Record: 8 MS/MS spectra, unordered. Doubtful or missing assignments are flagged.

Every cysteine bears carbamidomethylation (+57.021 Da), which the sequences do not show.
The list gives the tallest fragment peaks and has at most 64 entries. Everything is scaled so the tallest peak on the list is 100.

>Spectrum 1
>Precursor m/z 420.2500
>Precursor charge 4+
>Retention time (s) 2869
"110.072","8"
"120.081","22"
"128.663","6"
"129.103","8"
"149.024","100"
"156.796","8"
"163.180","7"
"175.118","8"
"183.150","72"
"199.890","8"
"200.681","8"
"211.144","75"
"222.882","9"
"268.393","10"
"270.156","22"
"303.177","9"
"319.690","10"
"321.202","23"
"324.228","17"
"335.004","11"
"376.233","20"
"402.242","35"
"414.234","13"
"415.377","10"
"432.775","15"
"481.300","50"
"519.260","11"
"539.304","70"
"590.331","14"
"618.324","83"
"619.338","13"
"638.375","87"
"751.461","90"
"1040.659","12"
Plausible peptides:
#1 DKAVFGVPLIVHVQR (0.99)
PTMs: none
Chemical formula: C78H128N22O19
Protein match: StAR-related lipid transfer protein 13 (STARD13, Q9Y3M8)
Protein positions: 657-671
Observed mass: 1676.971 Da
Peak annotations:
- 110.072: H immonium
- 120.081: F immonium
- 175.118: y1
- 183.150: internal PL-CO
- 211.144: internal PL
- 270.156: y4^2+
- 303.177: y2
- 319.690: y5^2+
- 321.202: y8^3+
- 324.228: internal PLI
- 376.233: y6^2+
- 402.242: y3
- 414.234: b4
- 432.775: y7^2+
- 481.300: y8^2+
- 539.304: y4
- 590.331: a6
- 618.324: b6
- 638.375: y5
- 751.461: y6

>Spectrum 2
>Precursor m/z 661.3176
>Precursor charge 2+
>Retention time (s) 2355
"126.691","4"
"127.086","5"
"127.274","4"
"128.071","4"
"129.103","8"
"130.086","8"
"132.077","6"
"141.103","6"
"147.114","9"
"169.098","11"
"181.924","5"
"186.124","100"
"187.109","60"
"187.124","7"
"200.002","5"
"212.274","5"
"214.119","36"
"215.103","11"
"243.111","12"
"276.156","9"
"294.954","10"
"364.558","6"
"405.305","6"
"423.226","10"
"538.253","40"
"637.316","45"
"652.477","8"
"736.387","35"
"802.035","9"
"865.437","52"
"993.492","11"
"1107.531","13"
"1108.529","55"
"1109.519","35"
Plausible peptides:
#1 NVN(+0.98)QEVVDFEK (0.65)
#2 N(+0.98)VNQEVVDFEK (0.30)
Protein match: Protein HTATIP2 (HTATIP2, Q9BUP3)
Protein positions: 64-74
Observed mass: 1320.621 Da
Peak annotations (first sequence):
- 129.103: y1-H2O
- 130.086: y1-NH3
- 147.114: y1
- 186.124: a2
- 187.109: internal VN(+0.98)-CO
- 214.119: b2
- 215.103: internal VN(+0.98)
- 276.156: y2
- 423.226: y3
- 538.253: y4
- 637.316: y5
- 736.387: y6
- 865.437: y7
- 993.492: y8
- 1108.529: y9

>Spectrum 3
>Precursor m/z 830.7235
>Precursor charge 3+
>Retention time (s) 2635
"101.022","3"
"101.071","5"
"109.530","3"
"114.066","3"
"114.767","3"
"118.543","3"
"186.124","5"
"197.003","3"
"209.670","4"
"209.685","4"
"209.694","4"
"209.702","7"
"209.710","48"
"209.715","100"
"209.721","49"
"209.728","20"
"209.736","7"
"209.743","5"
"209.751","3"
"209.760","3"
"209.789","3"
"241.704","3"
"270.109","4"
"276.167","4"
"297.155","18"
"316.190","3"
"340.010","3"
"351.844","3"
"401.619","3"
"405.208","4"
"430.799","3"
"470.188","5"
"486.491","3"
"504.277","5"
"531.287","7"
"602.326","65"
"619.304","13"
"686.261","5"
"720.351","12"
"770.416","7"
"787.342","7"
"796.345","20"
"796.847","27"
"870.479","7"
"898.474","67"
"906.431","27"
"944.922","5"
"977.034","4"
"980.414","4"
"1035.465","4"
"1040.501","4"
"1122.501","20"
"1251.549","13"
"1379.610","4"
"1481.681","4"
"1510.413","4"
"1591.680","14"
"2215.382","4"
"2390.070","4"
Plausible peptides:
#1 RSSTVAPAQPDGAESEWTDVETR selected as M+1 (0.90)
PTMs: none
Chemical formula: C103H161N31O41
Protein match: Kinesin-like protein KIF23 (KIF23, Q02241)
Protein positions: 910-932
Observed mass: 2489.149 Da (M+1 peak)
Peak annotations:
- 101.071: Q immonium
- 270.109: internal PDG
- 276.167: y2
- 297.155: internal PAQ
- 405.208: y3
- 470.188: internal PDGAE
- 504.277: y4
- 531.287: b5
- 602.326: b6
- 619.304: y5
- 720.351: y6
- 770.416: b8
- 787.342: y14-H2O^2+
- 796.345: y14^2+
- 796.847: y14^2+ 13C
- 870.479: a9
- 898.474: b9
- 906.431: y7
- 1035.465: y8
- 1122.501: y9
- 1251.549: y10
- 1379.610: y12
- 1591.680: y14

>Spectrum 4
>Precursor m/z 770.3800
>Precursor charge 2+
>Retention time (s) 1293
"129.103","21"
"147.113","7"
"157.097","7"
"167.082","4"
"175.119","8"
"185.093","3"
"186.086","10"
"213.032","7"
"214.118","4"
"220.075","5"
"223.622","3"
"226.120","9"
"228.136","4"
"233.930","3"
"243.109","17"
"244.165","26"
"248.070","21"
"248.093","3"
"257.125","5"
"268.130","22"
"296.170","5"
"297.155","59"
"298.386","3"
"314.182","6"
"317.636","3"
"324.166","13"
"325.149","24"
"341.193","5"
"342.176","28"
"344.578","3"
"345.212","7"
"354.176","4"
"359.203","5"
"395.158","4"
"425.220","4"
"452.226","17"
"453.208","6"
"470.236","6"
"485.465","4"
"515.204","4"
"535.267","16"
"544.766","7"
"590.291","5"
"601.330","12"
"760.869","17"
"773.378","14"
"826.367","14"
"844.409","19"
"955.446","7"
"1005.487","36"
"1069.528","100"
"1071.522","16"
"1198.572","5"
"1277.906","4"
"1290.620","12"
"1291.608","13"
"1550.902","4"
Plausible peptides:
#1 QGGVQPQAGDGAQTPK selected as M+1 (0.90)
PTMs: none
Chemical formula: C63H103N21O24
Protein match: E3 ubiquitin-protein ligase TRIM56 (TRIM56, Q9BRZ2)
Protein positions: 405-420
Observed mass: 1538.745 Da (M+1 peak)
Peak annotations:
- 129.103: y1-H2O
- 147.113: y1
- 157.097: internal GV
- 186.086: b2
- 214.118: internal GGV
- 226.120: internal QP
- 228.136: internal VQ
- 243.109: b3
- 244.165: y2
- 257.125: internal QAG
- 297.155: internal PQA
- 314.182: a4
- 324.166: b4-H2O
- 325.149: b4-NH3
- 342.176: b4
- 345.212: y3
- 354.176: internal QPQ
- 452.226: b5-H2O
- 453.208: b5-NH3
- 470.236: b5
- 535.267: y11^2+
- 590.291: y12-H2O^2+
- 601.330: y6
- 760.869: precursor-H2O^2+
- 773.378: y8
- 844.409: y9
- 955.446: y10-NH3
- 1069.528: y11

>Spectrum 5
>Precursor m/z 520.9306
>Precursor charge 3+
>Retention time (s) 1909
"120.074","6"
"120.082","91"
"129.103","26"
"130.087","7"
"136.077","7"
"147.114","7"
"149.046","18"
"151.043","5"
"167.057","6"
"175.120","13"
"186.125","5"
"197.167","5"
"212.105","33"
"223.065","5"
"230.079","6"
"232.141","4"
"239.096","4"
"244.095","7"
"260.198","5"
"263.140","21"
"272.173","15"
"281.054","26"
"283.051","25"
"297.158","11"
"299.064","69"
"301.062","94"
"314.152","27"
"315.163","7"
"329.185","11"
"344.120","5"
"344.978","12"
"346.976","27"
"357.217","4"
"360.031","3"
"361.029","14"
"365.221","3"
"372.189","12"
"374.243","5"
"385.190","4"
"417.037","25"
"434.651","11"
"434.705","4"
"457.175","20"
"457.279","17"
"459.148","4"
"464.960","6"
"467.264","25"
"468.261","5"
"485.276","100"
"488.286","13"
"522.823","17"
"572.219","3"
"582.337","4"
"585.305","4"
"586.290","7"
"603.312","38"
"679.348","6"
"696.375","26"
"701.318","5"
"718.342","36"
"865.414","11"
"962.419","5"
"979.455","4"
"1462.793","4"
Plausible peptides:
#1 KGEGLPNFDN(+0.98)NNIK (0.85)
#2 KGEGLPNFDNN(+0.98)NIK (0.10)
PTMs: deamidation on N10
Chemical formula: C67H105N19O24
Protein match: DnaJ homolog subfamily B member 11 (DNAJB11, Q9UBS4)
Protein positions: 302-315
Observed mass: 1559.770 Da
Peak annotations (first sequence):
- 120.082: F immonium
- 129.103: y1-H2O
- 130.087: y1-NH3
- 147.114: y1
- 186.125: b2
- 212.105: internal PN
- 230.079: internal N(+0.98)N
- 244.095: internal GEG
- 260.198: y2
- 297.158: b3-H2O
- 344.120: internal N(+0.98)NN
- 357.217: y3-NH3
- 372.189: b4
- 374.243: y3
- 457.279: a5
- 459.148: internal DN(+0.98)NN
- 467.264: b5-H2O
- 485.276: b5
- 488.286: y4
- 582.337: b6
- 586.290: y5-NH3
- 603.312: y5
- 679.348: b7-NH3
- 696.375: b7
- 701.318: y6-NH3
- 718.342: y6
- 865.414: y7
- 962.419: y8-NH3
- 979.455: y8

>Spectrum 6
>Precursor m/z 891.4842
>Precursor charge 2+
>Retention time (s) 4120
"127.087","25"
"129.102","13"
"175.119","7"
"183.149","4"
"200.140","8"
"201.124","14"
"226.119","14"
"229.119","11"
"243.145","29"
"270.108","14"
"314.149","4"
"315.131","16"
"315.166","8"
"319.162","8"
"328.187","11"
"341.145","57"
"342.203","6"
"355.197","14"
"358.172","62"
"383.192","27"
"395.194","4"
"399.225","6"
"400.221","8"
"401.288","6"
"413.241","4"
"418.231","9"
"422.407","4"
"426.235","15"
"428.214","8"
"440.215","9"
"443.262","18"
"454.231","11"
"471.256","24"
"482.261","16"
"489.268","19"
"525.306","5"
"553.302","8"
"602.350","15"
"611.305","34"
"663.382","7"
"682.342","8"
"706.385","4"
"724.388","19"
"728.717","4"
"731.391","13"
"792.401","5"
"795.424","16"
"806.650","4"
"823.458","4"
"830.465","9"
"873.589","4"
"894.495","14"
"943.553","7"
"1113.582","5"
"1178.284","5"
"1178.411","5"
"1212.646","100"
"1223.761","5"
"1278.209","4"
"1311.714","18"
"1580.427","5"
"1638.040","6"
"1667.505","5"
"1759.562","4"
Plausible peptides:
#1 (+43.01)-AKDIVPGDIVEIAVGDK (0.95)
#2 AK(+43.01)DIVPGDIVEIAVGDK (0.05)
PTMs: carbamylation on the N-terminus
Chemical formula: C78H132N20O27
Protein match: Sarcoplasmic/endoplasmic reticulum calcium ATPase 2 (ATP2A2, P16615)
Protein positions: 142-158
Observed mass: 1780.954 Da
Peak annotations (first sequence):
- 129.102: y1-H2O
- 201.124: internal DI-CO
- 226.119: b2-NH3
- 229.119: internal DI
- 243.145: b2
- 270.108: internal PGD
- 319.162: y3
- 328.187: internal DIV
- 341.145: b3-NH3
- 342.203: internal IVE
- 358.172: b3
- 383.192: internal PGDI
- 400.221: y4-H2O
- 413.241: internal VEIA
- 418.231: y4
- 443.262: a4
- 454.231: b4-NH3
- 471.256: b4
- 482.261: internal PGDIV
- 489.268: y5
- 553.302: b5-NH3
- 602.350: y6
- 611.305: internal PGDIVE
- 706.385: b7-H2O
- 724.388: b7
- 731.391: y7
- 830.465: y8
- 943.553: y9
- 1212.646: y12
- 1311.714: y13

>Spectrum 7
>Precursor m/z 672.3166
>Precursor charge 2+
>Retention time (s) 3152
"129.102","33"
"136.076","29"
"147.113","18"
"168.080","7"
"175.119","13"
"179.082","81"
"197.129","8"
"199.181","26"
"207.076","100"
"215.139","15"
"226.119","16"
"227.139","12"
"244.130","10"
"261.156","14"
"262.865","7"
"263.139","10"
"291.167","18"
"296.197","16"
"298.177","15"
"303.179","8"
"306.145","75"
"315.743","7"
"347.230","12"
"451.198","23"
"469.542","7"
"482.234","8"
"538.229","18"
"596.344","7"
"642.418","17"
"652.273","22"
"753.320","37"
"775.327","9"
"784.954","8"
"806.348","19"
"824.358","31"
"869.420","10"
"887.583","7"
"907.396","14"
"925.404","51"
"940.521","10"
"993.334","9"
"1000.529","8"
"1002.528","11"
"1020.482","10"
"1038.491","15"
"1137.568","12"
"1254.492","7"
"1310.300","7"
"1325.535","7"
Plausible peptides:
#1 (+43.01)-YVITATNSCGSK (0.99)
PTMs: carbamylation on the N-terminus
Chemical formula: C55H90N16O21S
Protein match: Titin (TTN, Q8WZ42)
Protein positions: 16101-16112
Observed mass: 1342.619 Da
Peak annotations:
- 129.102: y1-H2O
- 136.076: Y immonium
- 147.113: y1
- 179.082: a1
- 197.129: internal IT-H2O
- 207.076: b1
- 215.139: internal IT
- 291.167: y3
- 306.145: b2
- 451.198: y4
- 538.229: y5
- 652.273: y6
- 753.320: y7
- 806.348: y8-H2O
- 824.358: y8
- 907.396: y9-H2O
- 925.404: y9
- 1020.482: y10-H2O
- 1038.491: y10
- 1137.568: y11

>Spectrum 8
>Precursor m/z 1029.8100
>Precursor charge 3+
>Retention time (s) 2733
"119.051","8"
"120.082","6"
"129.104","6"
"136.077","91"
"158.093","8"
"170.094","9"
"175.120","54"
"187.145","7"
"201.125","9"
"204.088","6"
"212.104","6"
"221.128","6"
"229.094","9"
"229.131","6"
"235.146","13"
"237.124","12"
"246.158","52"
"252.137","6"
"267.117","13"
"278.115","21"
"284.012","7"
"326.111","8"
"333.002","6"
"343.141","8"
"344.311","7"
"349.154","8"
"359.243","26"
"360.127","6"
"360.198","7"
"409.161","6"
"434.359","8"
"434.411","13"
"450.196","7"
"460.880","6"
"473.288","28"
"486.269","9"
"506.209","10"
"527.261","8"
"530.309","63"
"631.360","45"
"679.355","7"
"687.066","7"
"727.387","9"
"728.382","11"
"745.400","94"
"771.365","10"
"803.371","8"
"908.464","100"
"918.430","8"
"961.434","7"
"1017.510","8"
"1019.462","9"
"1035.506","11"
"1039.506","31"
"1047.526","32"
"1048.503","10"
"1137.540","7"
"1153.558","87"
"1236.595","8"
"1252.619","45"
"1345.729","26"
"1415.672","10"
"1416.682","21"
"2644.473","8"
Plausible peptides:
#1 ITYGQGSGTAVYNNN(+0.98)MYVNMYNTGNIAR (0.30)
#2 ITYGQGSGTAVYN(+0.98)NNMYVNMYNTGNIAR (0.30)
#3 ITYGQGSGTAVYNN(+0.98)NMYVNMYNTGNIAR (0.25)
Protein match: Olfactomedin-4 (OLFM4, Q6UX06)
Protein positions: 323-350
Observed mass: 3086.408 Da
Peak annotations (first sequence):
- 136.077: Y immonium
- 158.093: y1-NH3
- 175.120: y1
- 187.145: a2
- 229.094: internal NN
- 229.131: y2-NH3
- 246.158: y2
- 278.115: internal YN
- 349.154: internal YGQ
- 359.243: y3
- 360.198: b3-H2O
- 473.288: y4
- 530.309: y5
- 631.360: y6
- 727.387: y7-H2O
- 745.400: y7
- 908.464: y8
- 918.430: b10-H2O
- 1017.510: b11-H2O
- 1039.506: y9
- 1153.558: y10
- 1252.619: y11
- 1415.672: y12

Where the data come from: In terms of species, the sample is from Homo sapiens. For digestion, trypsin was used. Ions fragmented via HCD.